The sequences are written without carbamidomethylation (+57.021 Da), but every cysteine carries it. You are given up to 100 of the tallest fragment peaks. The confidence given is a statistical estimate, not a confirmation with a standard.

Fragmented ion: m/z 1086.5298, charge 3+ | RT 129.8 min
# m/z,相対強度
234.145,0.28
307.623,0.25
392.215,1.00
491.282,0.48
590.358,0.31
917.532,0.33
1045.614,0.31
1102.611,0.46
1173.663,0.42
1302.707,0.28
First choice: TADAGDYTLGQELTVDGTFEAGQLVDVVGTSK
Est. probability: 90%
Calculated monoisotopic mass: 3256.5623 Da | Explained intensity: 69% | Bond coverage: 6 of 31 | Observed mass: 3256.568 Da | Order not shown by the fragments: T1-A21, G22-Q23, L24-D26, G29-T30, S31-K32
Peak annotations:
ion	m/z
y2	234.145
y4	392.215
y5	491.282
y6	590.358
y9	917.532
y11	1102.611

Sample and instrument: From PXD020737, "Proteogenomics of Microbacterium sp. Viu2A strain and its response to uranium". In terms of species, the sample is from Microbacterium sp. Sample details: strain: Viu2A. Enzyme: trypsin. Instrument used: Q Exactive HF.